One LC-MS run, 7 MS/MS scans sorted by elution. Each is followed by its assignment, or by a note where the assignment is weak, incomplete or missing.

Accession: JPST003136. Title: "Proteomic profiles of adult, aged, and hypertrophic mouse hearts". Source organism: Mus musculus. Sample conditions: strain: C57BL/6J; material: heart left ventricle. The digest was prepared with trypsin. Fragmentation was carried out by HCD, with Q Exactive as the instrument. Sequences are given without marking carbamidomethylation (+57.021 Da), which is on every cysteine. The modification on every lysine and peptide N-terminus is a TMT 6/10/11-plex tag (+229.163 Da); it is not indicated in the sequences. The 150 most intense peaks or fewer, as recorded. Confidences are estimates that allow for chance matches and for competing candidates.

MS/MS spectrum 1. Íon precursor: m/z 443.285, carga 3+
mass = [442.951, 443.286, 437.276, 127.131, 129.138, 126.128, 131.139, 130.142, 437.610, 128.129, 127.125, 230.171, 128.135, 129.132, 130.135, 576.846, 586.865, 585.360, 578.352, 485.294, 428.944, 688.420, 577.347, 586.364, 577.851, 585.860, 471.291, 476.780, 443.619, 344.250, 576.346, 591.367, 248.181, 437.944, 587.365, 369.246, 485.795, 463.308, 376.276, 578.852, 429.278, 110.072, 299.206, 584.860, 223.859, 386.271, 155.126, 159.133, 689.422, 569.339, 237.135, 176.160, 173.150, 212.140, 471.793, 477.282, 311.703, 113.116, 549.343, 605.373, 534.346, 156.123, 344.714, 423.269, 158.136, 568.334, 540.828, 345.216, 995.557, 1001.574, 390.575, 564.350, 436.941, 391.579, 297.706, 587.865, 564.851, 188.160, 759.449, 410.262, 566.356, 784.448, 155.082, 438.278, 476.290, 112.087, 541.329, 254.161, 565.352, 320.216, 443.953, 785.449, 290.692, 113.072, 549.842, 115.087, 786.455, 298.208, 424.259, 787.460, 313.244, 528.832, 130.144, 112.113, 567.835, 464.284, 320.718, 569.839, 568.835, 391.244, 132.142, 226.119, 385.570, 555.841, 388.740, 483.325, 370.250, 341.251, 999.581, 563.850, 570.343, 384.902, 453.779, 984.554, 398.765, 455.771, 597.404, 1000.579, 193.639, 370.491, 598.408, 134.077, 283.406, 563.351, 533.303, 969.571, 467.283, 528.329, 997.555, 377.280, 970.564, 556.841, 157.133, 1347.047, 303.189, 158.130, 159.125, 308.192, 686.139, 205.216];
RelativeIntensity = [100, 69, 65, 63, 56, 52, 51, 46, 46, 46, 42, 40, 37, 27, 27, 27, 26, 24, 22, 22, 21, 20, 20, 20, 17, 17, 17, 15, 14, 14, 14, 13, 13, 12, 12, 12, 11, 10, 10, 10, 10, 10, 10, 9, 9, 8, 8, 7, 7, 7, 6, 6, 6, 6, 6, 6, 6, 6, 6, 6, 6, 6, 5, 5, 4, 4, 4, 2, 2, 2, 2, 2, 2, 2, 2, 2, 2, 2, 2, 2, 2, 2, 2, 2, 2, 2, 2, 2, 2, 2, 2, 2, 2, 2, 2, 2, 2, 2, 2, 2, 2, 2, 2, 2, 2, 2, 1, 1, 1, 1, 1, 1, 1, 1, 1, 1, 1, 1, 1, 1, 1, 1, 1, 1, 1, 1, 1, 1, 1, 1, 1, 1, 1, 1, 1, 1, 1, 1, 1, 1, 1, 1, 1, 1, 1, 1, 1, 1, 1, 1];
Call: RPRPGASK with an M+1 precursor
Match probability: 99%
Alternative assignments: nothing close
Cleavages seen: 7 of 7; Species: Mus musculus; Measured neutral mass: 1326.833 Da (M+1 peak)
Fragment assignments: 112.087 -> imm R-NH3; 126.128 -> reporter ion; 127.125 -> reporter ion; 127.131 -> reporter ion; 128.129 -> reporter ion; 128.135 -> reporter ion; 129.132 -> reporter ion; 129.138 -> reporter ion; 130.135 -> reporter ion; 130.142 -> reporter ion; 130.144 -> reporter ion; 131.139 -> reporter ion; 132.142 -> reporter ion isotope; 193.639 -> b1 2+; 226.119 -> internal-PGA; 230.171 -> intact tag; 311.703 -> b3-NH3 2+; 320.216 -> b3 2+; 320.718 -> b3 2+ isotope; 344.714 -> y5 2+; 345.216 -> y5 2+ isotope; 376.276 -> y1; 377.280 -> y1 isotope; 386.271 -> b1; 388.740 -> b5-NH3 2+; 424.259 -> b6-NH3 2+; 437.276 -> parent-NH3 3+; 437.610 -> parent-NH3 3+ isotope; 437.944 -> parent-NH3 3+ 2nd isotope; 438.278 -> parent-NH3 3+ 3rd isotope; 442.951 -> parent 3+; 443.286 -> parent 3+ isotope; 443.619 -> parent 3+ 2nd isotope; 443.953 -> parent 3+ 3rd isotope; 463.308 -> y2; 467.283 -> b7-H2O 2+; 471.291 -> y7 2+; 471.793 -> y7 2+ isotope; 476.290 -> b7 2+; 483.325 -> b2; 534.346 -> y3; 591.367 -> y4; 688.420 -> y5; 689.422 -> y5 isotope

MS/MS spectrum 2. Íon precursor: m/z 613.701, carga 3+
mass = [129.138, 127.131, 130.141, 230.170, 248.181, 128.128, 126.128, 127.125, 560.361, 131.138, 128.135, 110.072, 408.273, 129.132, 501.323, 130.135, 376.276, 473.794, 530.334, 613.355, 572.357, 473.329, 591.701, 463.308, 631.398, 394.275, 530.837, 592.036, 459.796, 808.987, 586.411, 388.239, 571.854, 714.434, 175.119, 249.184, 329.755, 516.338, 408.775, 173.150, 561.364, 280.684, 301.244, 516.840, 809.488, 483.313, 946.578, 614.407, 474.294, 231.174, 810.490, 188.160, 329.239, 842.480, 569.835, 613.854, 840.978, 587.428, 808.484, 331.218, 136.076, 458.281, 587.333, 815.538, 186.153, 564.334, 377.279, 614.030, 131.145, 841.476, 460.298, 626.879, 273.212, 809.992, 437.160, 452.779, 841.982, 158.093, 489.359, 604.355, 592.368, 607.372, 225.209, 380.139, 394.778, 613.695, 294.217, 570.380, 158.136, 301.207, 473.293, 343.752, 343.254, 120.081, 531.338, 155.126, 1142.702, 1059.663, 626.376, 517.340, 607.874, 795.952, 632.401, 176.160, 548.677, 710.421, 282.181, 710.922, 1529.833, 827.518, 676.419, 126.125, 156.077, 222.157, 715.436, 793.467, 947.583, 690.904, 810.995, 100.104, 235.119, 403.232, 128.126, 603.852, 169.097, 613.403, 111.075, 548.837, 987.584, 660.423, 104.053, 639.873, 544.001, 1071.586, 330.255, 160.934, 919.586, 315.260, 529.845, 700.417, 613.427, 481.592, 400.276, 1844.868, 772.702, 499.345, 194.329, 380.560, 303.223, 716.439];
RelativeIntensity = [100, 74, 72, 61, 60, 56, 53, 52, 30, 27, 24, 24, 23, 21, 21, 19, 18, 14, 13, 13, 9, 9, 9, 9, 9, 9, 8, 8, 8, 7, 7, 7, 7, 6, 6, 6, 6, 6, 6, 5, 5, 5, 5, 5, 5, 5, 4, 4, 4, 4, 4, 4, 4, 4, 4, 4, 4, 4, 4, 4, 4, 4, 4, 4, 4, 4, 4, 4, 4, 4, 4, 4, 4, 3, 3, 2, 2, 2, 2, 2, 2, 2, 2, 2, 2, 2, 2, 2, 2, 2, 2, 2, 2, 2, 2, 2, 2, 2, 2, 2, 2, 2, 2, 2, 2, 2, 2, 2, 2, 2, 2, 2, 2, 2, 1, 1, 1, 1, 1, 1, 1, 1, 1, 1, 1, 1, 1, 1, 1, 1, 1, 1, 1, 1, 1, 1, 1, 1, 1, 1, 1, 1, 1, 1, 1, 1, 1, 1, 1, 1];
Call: KVEMLM[Oxidation]APSK with an M+2 precursor
Match probability: 99%
Alternative assignments: nothing close
Cleavages seen: 9 of 9; Species: Mus musculus; Measured neutral mass: 1838.081 Da (M+2 peak)
Fragment assignments: 104.053 -> imm M; 126.125 -> reporter ion; 126.128 -> reporter ion; 127.125 -> reporter ion; 127.131 -> reporter ion; 128.126 -> reporter ion; 128.128 -> reporter ion; 128.135 -> reporter ion; 129.132 -> reporter ion; 129.138 -> reporter ion; 130.135 -> reporter ion; 130.141 -> reporter ion; 131.138 -> reporter ion; 131.145 -> reporter ion; 230.170 -> intact tag; 231.174 -> intact tag isotope; 280.684 -> y3 2+; 294.217 -> b1 2+; 343.752 -> b2 2+; 376.276 -> y1; 377.279 -> y1 isotope; 408.273 -> b3 2+; 408.775 -> b3 2+ isotope; 463.308 -> y2; 473.794 -> b4 2+; 474.294 -> b4 2+ isotope; 530.334 -> b5 2+; 530.837 -> b5 2+ isotope; 531.338 -> b5 2+ 2nd isotope; 560.361 -> y3; 561.364 -> y3 isotope; 587.428 -> b1; 591.701 -> parent-CH4SO 3+; 592.036 -> parent-CH4SO 3+ isotope; 592.368 -> parent-CH4SO 3+ 2nd isotope; 603.852 -> b6 2+; 604.355 -> b6 2+ isotope; 631.398 -> y4; 632.401 -> y4 isotope; 714.434 -> y5-CH4SO; 715.436 -> y5-CH4SO isotope; 716.439 -> y5-CH4SO 2nd isotope; 815.538 -> b3; 827.518 -> y6-CH4SO; 946.578 -> b4; 947.583 -> b4 isotope; 1059.663 -> b5; 1142.702 -> b6-CH4SO

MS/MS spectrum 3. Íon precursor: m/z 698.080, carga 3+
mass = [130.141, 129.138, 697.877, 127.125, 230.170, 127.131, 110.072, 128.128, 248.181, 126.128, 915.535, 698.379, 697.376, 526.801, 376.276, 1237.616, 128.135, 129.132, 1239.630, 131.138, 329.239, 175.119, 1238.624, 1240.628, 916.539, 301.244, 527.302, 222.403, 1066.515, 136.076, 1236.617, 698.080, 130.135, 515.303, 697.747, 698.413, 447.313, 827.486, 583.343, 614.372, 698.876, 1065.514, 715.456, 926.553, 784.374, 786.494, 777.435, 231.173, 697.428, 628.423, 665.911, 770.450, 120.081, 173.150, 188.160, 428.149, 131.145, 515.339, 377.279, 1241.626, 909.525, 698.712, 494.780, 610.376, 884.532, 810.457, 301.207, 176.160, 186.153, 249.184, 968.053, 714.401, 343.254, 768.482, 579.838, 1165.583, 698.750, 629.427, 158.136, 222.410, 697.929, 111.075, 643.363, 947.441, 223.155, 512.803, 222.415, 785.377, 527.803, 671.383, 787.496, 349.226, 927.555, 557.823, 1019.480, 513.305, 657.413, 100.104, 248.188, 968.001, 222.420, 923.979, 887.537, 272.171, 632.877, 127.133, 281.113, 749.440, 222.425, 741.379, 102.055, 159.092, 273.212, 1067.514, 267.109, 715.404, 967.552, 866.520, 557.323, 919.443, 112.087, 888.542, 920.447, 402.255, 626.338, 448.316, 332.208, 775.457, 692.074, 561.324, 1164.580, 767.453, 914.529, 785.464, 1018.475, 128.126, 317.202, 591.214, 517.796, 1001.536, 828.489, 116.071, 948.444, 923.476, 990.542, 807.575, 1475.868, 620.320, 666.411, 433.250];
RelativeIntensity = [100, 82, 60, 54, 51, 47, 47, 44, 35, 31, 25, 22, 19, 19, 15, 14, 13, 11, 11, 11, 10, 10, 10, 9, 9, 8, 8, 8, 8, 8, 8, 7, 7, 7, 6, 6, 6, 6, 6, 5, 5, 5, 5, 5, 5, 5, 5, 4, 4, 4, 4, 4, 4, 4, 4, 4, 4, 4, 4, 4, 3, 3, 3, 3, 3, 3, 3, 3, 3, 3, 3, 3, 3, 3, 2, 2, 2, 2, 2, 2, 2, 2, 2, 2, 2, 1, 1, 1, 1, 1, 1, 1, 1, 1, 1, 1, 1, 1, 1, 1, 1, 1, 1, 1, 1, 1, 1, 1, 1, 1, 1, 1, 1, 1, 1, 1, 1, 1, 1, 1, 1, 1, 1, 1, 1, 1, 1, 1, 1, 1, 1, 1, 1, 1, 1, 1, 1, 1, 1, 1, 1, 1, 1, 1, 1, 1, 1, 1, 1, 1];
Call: ATLLSAEHIVIATGGRPR with an M+1 precursor
Match probability: 99%
Alternative assignments: nothing close
Cleavages seen: 15 of 17; Species: Mus musculus; Measured neutral mass: 2091.218 Da (M+1 peak)
Fragment assignments: 102.055 -> imm E; 110.072 -> imm H; 111.075 -> imm H isotope; 112.087 -> imm R-NH3; 126.128 -> reporter ion; 127.125 -> reporter ion; 127.131 -> reporter ion; 127.133 -> reporter ion; 128.126 -> reporter ion; 128.128 -> reporter ion; 128.135 -> reporter ion; 129.132 -> reporter ion; 129.138 -> reporter ion; 130.135 -> reporter ion; 130.141 -> reporter ion; 131.138 -> reporter ion; 131.145 -> reporter ion; 175.119 -> y1; 230.170 -> intact tag; 231.173 -> intact tag isotope; 272.171 -> y2; 273.212 -> a1; 301.207 -> b1; 402.255 -> b2; 515.339 -> b3; 517.796 -> b8-H2O 2+; 526.801 -> b8 2+; 527.302 -> b8 2+ isotope; 527.803 -> b8 2+ 2nd isotope; 583.343 -> b9 2+; 626.338 -> y6-NH3; 628.423 -> b4; 629.427 -> b4 isotope; 632.877 -> b10 2+; 643.363 -> y6; 692.074 -> parent-NH3 3+; 697.747 -> parent 3+; 698.080 -> parent 3+ isotope; 698.413 -> parent 3+ 2nd isotope; 698.750 -> parent 3+ 3rd isotope; 714.401 -> y7; 715.404 -> y7 isotope; 715.456 -> b5; 768.482 -> b6-H2O; 775.457 -> b13 2+; 786.494 -> b6; 787.496 -> b6 isotope; 810.457 -> y8-NH3; 827.486 -> y8; 828.489 -> y8 isotope; 887.537 -> a7; 888.542 -> a7 isotope; 909.525 -> y9-NH3; 915.535 -> b7; 916.539 -> b7 isotope; 926.553 -> y9; 927.555 -> y9 isotope

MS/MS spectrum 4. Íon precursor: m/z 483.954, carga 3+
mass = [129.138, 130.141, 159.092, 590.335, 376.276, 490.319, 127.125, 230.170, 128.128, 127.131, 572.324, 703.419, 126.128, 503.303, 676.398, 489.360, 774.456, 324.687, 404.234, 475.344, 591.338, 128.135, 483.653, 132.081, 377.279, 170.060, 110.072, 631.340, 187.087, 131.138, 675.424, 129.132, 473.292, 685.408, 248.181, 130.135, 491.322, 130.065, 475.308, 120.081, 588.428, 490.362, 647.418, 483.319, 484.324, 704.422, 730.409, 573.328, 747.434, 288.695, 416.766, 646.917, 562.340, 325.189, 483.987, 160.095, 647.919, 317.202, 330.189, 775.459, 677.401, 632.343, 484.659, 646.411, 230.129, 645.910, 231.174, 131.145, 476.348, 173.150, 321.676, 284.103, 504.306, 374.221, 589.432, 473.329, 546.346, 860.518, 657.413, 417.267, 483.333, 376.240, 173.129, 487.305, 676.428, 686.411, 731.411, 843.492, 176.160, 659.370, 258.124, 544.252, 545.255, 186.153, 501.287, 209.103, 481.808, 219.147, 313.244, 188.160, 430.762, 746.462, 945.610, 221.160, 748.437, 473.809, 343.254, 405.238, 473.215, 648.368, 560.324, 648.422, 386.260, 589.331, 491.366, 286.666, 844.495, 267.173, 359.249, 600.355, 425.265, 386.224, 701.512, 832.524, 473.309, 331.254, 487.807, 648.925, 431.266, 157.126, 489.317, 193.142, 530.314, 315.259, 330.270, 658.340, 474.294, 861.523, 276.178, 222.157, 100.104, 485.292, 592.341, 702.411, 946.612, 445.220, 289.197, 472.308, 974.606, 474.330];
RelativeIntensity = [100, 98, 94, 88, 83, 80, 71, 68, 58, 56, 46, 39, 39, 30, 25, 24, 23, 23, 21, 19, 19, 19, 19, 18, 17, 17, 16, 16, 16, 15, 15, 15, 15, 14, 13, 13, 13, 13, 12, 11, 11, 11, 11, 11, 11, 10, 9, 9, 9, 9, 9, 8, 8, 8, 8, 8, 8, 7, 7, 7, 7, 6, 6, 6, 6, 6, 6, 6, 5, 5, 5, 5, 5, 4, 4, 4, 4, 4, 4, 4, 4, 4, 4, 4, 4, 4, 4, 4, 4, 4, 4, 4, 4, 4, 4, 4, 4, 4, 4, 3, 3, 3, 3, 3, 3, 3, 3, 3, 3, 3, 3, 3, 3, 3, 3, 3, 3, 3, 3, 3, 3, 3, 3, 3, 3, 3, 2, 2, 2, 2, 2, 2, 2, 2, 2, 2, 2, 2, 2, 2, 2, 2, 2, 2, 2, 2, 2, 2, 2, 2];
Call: SSVSLAWNK
Match probability: 99%
Alternative assignments: nothing close
Cleavages seen: 8 of 8; Species: Mus musculus; Measured neutral mass: 1448.840 Da
Fragment assignments: 126.128 -> reporter ion; 127.125 -> reporter ion; 127.131 -> reporter ion; 128.128 -> reporter ion; 128.135 -> reporter ion; 129.132 -> reporter ion; 129.138 -> reporter ion; 130.135 -> reporter ion; 130.141 -> reporter ion; 131.138 -> reporter ion; 131.145 -> reporter ion; 159.092 -> imm W; 160.095 -> imm W isotope; 230.129 -> internal-AW-CO; 230.170 -> intact tag; 231.174 -> intact tag isotope; 258.124 -> internal-AW; 317.202 -> b1; 330.189 -> y3-NH3 2+; 359.249 -> y1-NH3; 374.221 -> y4 2+; 376.240 -> a2; 376.276 -> y1; 377.279 -> y1 isotope; 386.224 -> b2-H2O; 404.234 -> b2; 405.238 -> b2 isotope; 430.762 -> y5 2+; 431.266 -> y5 2+ isotope; 472.308 -> y2-H2O; 473.292 -> y2-NH3; 475.308 -> a3; 490.319 -> y2; 491.322 -> y2 isotope; 503.303 -> b3; 504.306 -> b3 isotope; 562.340 -> a4; 572.324 -> b4-H2O; 573.328 -> b4-H2O isotope; 590.335 -> b4; 591.338 -> b4 isotope; 592.341 -> b4 2nd isotope; 659.370 -> y3-NH3; 675.424 -> a5; 676.398 -> y3; 676.428 -> a5 isotope; 677.401 -> y3 isotope; 685.408 -> b5-H2O; 686.411 -> b5-H2O isotope; 703.419 -> b5; 704.422 -> b5 isotope; 730.409 -> y4-NH3; 731.411 -> y4-NH3 isotope; 746.462 -> a6; 747.434 -> y4; 748.437 -> y4 isotope; 774.456 -> b6; 775.459 -> b6 isotope; 843.492 -> y5-NH3; 844.495 -> y5-NH3 isotope; 860.518 -> y5; 861.523 -> y5 isotope

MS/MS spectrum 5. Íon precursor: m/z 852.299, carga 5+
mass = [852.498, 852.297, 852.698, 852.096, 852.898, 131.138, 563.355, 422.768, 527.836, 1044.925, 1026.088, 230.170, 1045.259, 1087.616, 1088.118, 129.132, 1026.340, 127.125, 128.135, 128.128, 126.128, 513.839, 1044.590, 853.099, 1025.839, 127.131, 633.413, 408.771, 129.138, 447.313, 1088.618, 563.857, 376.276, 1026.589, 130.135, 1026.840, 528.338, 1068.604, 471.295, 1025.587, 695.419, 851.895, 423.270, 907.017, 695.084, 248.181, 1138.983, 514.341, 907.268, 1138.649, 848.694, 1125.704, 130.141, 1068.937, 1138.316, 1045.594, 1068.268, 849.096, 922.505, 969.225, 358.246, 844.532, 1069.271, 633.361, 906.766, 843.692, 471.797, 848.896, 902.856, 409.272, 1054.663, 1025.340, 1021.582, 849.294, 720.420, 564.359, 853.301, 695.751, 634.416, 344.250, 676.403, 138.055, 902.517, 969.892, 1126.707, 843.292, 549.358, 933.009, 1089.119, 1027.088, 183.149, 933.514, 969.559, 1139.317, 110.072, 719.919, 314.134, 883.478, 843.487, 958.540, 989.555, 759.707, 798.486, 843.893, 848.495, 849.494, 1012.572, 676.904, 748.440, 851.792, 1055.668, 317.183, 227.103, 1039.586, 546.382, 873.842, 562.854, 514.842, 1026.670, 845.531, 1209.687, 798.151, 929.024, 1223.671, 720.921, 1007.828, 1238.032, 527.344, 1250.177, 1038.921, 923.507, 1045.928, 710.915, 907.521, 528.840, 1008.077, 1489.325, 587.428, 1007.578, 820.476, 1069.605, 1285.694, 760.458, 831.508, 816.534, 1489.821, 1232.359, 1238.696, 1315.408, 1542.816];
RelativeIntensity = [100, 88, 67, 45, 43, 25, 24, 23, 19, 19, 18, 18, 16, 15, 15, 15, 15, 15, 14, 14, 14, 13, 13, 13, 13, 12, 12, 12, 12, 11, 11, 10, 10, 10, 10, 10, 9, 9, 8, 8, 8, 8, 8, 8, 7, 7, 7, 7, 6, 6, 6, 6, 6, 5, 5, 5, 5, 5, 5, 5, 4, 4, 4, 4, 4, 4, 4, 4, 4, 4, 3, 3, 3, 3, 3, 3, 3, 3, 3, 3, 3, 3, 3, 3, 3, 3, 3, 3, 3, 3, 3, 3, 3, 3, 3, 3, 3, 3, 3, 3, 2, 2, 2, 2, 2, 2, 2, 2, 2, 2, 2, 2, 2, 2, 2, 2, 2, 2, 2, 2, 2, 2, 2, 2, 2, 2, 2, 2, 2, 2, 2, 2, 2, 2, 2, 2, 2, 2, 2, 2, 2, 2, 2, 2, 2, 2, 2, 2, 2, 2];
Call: KQEPIAPESISSKPVIVTGLRDTTVSSDSVAK with an M+1 precursor
Match probability: 99%
Alternative assignments: nothing close
Cleavages seen: 21 of 31; Species: Mus musculus; Measured neutral mass: 4256.459 Da (M+1 peak)
Fragment assignments: 126.128 -> reporter ion; 127.125 -> reporter ion; 127.131 -> reporter ion; 128.128 -> reporter ion; 128.135 -> reporter ion; 129.132 -> reporter ion; 129.138 -> reporter ion; 130.135 -> reporter ion; 130.141 -> reporter ion; 131.138 -> reporter ion; 227.103 -> internal-EP; 230.170 -> intact tag; 314.134 -> internal-PES; 358.246 -> b2 2+; 376.276 -> y1; 422.768 -> b3 2+; 423.270 -> b3 2+ isotope; 447.313 -> y2; 471.295 -> b4 2+; 471.797 -> b4 2+ isotope; 527.836 -> b5 2+; 528.338 -> b5 2+ isotope; 528.840 -> b5 2+ 2nd isotope; 546.382 -> y3; 563.355 -> b6 2+; 563.857 -> b6 2+ isotope; 564.359 -> b6 2+ 2nd isotope; 587.428 -> b1; 633.413 -> y4; 634.416 -> y4 isotope; 676.403 -> b8 2+; 676.904 -> b8 2+ isotope; 695.084 -> b13 3+; 695.419 -> b13 3+ isotope; 695.751 -> b13 3+ 2nd isotope; 710.915 -> b9-H2O 2+; 719.919 -> b9 2+; 720.420 -> b9 2+ isotope; 720.921 -> b9 2+ 2nd isotope; 748.440 -> y5; 760.458 -> b15 3+; 798.151 -> b16 3+; 798.486 -> b16 3+ isotope; 816.534 -> a3; 844.532 -> b3; 845.531 -> b3 isotope; 848.495 -> parent-H2O 5+; 848.694 -> parent-NH3 5+; 848.896 -> parent-NH3 5+ isotope; 849.096 -> parent-NH3 5+ 2nd isotope; 849.294 -> parent-NH3 5+ 3rd isotope; 852.096 -> parent 5+; 852.297 -> parent 5+ isotope; 852.498 -> parent 5+ 2nd isotope; 852.698 -> parent 5+ 3rd isotope; 883.478 -> y15 2+; 902.517 -> y22 3+; 902.856 -> y22 3+ isotope; 922.505 -> y7; 923.507 -> y7 isotope; 933.009 -> y16 2+; 933.514 -> y16 2+ isotope; 969.225 -> y24 3+; 969.559 -> y24 3+ isotope; 969.892 -> y24 3+ 2nd isotope; 989.555 -> y17 2+; 1021.582 -> y8; 1026.670 -> a5; 1044.590 -> y26 3+; 1044.925 -> y26 3+ isotope; 1045.259 -> y26 3+ 2nd isotope; 1045.594 -> y26 3+ 3rd isotope; 1054.663 -> b5; 1055.668 -> b5 isotope; 1068.268 -> y27 3+; 1068.604 -> y27 3+ isotope; 1068.937 -> y27 3+ 2nd isotope; 1069.271 -> y27 3+ 3rd isotope; 1087.616 -> y19 2+; 1088.118 -> y19 2+ isotope; 1088.618 -> y19 2+ 2nd isotope; 1089.119 -> y19 2+ 3rd isotope; 1125.704 -> b6; 1126.707 -> b6 isotope; 1138.316 -> y29 3+; 1138.649 -> y29 3+ isotope; 1138.983 -> y29 3+ 2nd isotope; 1139.317 -> y29 3+ 3rd isotope; 1223.671 -> y10

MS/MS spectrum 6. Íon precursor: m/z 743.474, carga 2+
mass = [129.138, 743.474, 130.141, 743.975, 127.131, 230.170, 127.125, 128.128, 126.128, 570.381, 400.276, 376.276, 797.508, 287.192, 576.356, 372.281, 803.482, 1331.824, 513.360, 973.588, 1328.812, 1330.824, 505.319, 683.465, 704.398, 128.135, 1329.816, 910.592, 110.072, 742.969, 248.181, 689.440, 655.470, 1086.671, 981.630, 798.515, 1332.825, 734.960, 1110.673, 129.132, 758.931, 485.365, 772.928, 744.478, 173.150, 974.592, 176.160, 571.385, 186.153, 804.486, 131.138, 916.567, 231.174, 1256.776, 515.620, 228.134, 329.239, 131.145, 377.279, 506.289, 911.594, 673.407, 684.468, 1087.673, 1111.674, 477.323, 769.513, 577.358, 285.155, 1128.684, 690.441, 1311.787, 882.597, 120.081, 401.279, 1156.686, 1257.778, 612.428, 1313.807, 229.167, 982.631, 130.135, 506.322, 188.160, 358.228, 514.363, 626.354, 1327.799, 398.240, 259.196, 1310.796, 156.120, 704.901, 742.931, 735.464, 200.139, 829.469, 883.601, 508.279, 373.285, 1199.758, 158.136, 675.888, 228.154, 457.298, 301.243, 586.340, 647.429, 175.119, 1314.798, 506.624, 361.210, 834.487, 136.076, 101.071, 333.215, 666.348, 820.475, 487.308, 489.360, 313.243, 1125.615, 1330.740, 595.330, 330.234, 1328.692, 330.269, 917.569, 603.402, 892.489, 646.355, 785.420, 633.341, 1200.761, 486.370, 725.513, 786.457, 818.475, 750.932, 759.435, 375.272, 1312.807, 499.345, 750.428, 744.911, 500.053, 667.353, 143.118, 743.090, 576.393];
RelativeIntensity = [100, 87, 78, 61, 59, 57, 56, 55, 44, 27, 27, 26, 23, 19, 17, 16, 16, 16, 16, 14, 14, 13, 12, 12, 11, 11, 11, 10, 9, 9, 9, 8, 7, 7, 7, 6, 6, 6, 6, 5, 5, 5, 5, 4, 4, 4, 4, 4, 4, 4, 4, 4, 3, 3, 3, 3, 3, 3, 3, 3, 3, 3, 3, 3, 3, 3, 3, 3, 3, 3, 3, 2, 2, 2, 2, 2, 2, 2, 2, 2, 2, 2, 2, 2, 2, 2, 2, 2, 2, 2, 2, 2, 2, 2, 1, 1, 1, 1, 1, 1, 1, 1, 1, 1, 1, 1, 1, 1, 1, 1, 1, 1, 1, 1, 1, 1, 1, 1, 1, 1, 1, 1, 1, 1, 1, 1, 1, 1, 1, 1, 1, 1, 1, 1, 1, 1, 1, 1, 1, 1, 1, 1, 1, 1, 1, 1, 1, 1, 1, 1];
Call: GLLGINIAEK
Match probability: 99%
Alternative assignments: nothing close
Cleavages seen: 9 of 9; Species: Mus musculus; Measured neutral mass: 1484.933 Da
Fragment assignments: 126.128 -> reporter ion; 127.125 -> reporter ion; 127.131 -> reporter ion; 128.128 -> reporter ion; 128.135 -> reporter ion; 129.132 -> reporter ion; 129.138 -> reporter ion; 130.135 -> reporter ion; 130.141 -> reporter ion; 131.138 -> reporter ion; 131.145 -> reporter ion; 200.139 -> internal-IN-CO; 228.134 -> internal-IN; 230.170 -> intact tag; 231.174 -> intact tag isotope; 259.196 -> a1; 285.155 -> internal-GIN; 287.192 -> b1; 372.281 -> a2; 373.285 -> a2 isotope; 376.276 -> y1; 377.279 -> y1 isotope; 398.240 -> internal-LGIN; 400.276 -> b2; 401.279 -> b2 isotope; 485.365 -> a3; 486.370 -> a3 isotope; 487.308 -> y2-H2O; 505.319 -> y2; 506.322 -> y2 isotope; 513.360 -> b3; 514.363 -> b3 isotope; 570.381 -> b4; 571.385 -> b4 isotope; 576.356 -> y3; 577.358 -> y3 isotope; 655.470 -> a5; 683.465 -> b5; 684.468 -> b5 isotope; 689.440 -> y4; 690.441 -> y4 isotope; 734.960 -> parent-NH3 2+; 735.464 -> parent-NH3 2+ isotope; 743.474 -> parent 2+; 743.975 -> parent 2+ isotope; 744.478 -> parent 2+ 2nd isotope; 769.513 -> a6; 786.457 -> y5-NH3; 797.508 -> b6; 798.515 -> b6 isotope; 803.482 -> y5; 804.486 -> y5 isotope; 882.597 -> a7; 883.601 -> a7 isotope; 910.592 -> b7; 911.594 -> b7 isotope; 916.567 -> y6; 917.569 -> y6 isotope; 973.588 -> y7; 974.592 -> y7 isotope; 981.630 -> b8; 982.631 -> b8 isotope; 1086.671 -> y8; 1087.673 -> y8 isotope; 1110.673 -> b9; 1111.674 -> b9 isotope; 1199.758 -> y9; 1200.761 -> y9 isotope

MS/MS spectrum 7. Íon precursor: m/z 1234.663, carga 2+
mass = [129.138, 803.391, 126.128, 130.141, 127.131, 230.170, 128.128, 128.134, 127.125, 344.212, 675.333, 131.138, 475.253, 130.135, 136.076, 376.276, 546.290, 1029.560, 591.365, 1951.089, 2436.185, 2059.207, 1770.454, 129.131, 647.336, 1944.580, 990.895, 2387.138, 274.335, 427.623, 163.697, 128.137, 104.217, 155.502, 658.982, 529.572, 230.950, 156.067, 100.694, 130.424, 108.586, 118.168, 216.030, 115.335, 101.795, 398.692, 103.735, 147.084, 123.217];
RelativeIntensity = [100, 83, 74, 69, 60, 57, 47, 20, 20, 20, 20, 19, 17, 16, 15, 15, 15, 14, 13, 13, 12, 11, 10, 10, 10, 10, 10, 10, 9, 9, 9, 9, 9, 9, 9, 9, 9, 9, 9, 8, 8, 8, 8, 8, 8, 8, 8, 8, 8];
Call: NMAEQIIQEIYSQVQSK with an M+1 precursor
Match probability: 50%
Alternative assignments: NMAEQIIQEIYSQ[Deamidated]VQSK (confidence 25%); NMAEQIIQ[Deamidated]EIYSQVQSK (confidence 25%)
Either deamidation, or the instrument picked a heavier isotope.
Species: Mus musculus; Measured neutral mass: 2467.311 Da (M+1 peak)
Fragment assignments, assuming the first: 126.128 -> reporter ion; 127.125 -> reporter ion; 127.131 -> reporter ion; 128.128 -> reporter ion; 128.134 -> reporter ion; 128.137 -> reporter ion; 129.131 -> reporter ion; 129.138 -> reporter ion; 130.135 -> reporter ion; 130.141 -> reporter ion; 131.138 -> reporter ion; 136.076 -> imm Y; 230.170 -> intact tag; 344.212 -> b1; 376.276 -> y1; 475.253 -> b2; 546.290 -> b3; 591.365 -> y3; 647.336 -> a4; 675.333 -> b4; 803.391 -> b5; 1029.560 -> b7